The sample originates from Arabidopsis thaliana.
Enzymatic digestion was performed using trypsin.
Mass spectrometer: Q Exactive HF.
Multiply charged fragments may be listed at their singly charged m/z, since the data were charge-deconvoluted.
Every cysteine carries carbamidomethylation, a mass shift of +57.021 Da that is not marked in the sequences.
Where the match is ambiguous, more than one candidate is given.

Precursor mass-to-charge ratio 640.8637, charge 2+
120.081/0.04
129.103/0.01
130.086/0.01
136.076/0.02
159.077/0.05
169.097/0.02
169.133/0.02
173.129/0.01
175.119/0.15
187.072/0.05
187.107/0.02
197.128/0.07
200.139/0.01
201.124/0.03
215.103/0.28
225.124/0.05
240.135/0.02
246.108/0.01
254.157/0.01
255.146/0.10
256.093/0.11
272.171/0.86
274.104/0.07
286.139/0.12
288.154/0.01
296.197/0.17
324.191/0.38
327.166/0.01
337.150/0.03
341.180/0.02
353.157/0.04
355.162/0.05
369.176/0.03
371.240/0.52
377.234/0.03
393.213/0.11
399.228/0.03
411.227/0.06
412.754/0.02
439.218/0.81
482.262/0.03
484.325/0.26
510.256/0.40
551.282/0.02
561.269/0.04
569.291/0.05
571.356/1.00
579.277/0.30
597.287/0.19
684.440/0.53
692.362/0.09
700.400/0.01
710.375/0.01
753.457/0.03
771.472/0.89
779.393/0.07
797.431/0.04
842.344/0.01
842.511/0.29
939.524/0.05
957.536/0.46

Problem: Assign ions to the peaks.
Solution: int. AS 159.077 | int. SL-CO 173.129 | y1 175.119 | int. DA 187.072 | int. VD-CO 187.107 | a2 197.128 | int. SL 201.124 | int. VD 215.103 | b2 225.124 | y2-NH3 255.146 | int. DAS-H2O 256.093 | y2 272.171 | int. DAS 274.104 | int. VDA 286.139 | int. SLS 288.154 | a3 296.197 | b3 324.191 | y3 371.240 | y7-H2O^2 377.234 | a4 411.227 | y8-H2O^2 412.754 | b4 439.218 | a5 482.262 | y4 484.325 | b5 510.256 | a6 569.291 | y5 571.356 | b6-H2O 579.277 | b6 597.287 | y6 684.440 | b7-H2O 692.362 | b7 710.375 | y7-H2O 753.457 | y7 771.472 | b8-H2O 779.393 | y8 842.511 | y9-H2O 939.524 | y9 957.536

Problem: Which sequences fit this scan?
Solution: (pyro)-QLVDASLSIVPR (very strong)

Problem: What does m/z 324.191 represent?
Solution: The peak at m/z 324.191 belongs to b3, i.e. the first 3 residues (QLV), charge 1+.

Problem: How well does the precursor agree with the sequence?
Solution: Using the theoretical m/z of 640.8641, one obtains an error of -0.6 ppm.

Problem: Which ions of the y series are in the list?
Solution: y1, y2, y3, y4, y5, y6, y7, y8 and y9.